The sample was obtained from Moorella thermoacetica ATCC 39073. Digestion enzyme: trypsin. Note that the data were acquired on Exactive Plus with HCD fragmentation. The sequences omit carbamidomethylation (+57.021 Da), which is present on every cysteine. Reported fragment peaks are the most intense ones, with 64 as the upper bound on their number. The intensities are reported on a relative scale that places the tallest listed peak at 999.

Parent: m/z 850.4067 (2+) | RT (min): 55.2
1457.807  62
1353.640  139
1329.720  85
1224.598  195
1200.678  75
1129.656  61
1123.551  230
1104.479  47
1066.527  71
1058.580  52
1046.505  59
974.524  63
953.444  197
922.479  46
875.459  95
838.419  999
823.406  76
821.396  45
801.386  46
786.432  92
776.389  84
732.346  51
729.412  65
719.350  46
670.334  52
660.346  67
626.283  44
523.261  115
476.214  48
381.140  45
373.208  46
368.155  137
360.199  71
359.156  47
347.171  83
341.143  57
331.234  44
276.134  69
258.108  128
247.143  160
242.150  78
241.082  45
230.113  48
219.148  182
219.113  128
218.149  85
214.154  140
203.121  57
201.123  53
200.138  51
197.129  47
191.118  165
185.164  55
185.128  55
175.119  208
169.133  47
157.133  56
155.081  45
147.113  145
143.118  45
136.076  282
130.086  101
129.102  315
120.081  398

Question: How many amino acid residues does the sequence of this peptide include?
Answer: 15 residues long.

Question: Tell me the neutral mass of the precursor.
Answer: 1698.799 Da, calculated as (m/z − 1.00728) × 2.

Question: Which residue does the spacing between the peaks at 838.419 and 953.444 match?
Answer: Measured gap 115.025 versus residue mass 115.027: a match to aspartate (D).

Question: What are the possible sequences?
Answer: {"AFQETGLDPAFYANR": "99%"}

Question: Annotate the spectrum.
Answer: 175.119 = y1, 360.199 = y3, 523.261 = y4, 670.334 = y5, 838.419 = y7, 953.444 = y8, 1066.527 = y9, 1123.551 = y10, 1224.598 = y11, 1353.640 = y12, 219.113 = b2, 347.171 = b3, 476.214 = b4, 821.396 = y7-NH3, 732.346 = y13-H2O++, 191.118 = a2, 230.113 = int(QE-CO), 258.108 = int(QE), 276.134 = int(FQ), 341.143 = int(QET-H2O), 359.156 = int(QET), 120.081 = immonium F, 136.076 = immonium Y

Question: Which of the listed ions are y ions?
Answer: y1, y3, y4, y5, y7, y8, y9, y10, y11 and y12.

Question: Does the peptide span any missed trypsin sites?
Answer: None present.

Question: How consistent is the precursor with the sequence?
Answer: Taking 850.4074 as the calculated m/z, the error equals -0.8 ppm.